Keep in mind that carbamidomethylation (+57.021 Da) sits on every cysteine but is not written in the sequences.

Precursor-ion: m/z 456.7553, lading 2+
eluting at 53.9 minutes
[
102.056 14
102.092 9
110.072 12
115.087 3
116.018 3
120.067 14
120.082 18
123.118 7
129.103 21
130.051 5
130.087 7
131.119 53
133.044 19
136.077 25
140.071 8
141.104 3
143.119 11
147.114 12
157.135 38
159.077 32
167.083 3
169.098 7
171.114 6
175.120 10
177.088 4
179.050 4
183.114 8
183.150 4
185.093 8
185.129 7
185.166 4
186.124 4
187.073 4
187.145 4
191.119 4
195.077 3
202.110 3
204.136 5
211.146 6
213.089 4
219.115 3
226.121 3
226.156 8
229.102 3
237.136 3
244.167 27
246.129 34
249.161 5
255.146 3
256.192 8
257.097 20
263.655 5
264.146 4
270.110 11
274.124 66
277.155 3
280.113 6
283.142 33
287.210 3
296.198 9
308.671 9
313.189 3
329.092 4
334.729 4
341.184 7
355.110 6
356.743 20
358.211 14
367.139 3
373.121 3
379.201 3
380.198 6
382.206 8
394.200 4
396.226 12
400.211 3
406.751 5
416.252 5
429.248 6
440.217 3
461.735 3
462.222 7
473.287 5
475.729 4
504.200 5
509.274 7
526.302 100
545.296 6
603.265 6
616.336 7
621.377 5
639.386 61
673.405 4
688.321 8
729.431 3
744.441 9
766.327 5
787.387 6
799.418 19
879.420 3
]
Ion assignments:
| m/z | ion |
|---|---|
| 147.11 | y1 |
| 244.17 | y2 |
| 358.21 | y3 |
| 429.25 | y4 |
| 526.30 | y5 |
| 263.66 | y5++ |
| 639.39 | y6 |
| 799.42 | y7 |
| 400.21 | y7++ |
| 274.12 | b2 |
| 129.10 | y1-H2O |
| 130.09 | y1-NH3 |
| 226.16 | y2-H2O |
| 341.18 | y3-NH3 |
| 509.27 | y5-NH3 |
| 246.13 | a2 |
| 283.14 | int(PAN) |
| 396.23 | int(LPAN) |
| 133.04 | imm C(cam) |
ID: LCLPANPK (prob. 0.99)
Mods: only the fixed ones
Calculated mass: 911.4899 Da
Precursor mass error: +6.8 ppm
Explained intensity: 43%
Bond coverage: 7 of 7
Precursor neutral mass: 911.496 Da
Residues whose order the peaks leave open: none

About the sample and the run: Material from Homo sapiens was analysed. Experimental condition: method: Q Exactive, LC-MS/MS. Cleavage enzyme: trypsin. Fragmentation type: HCD.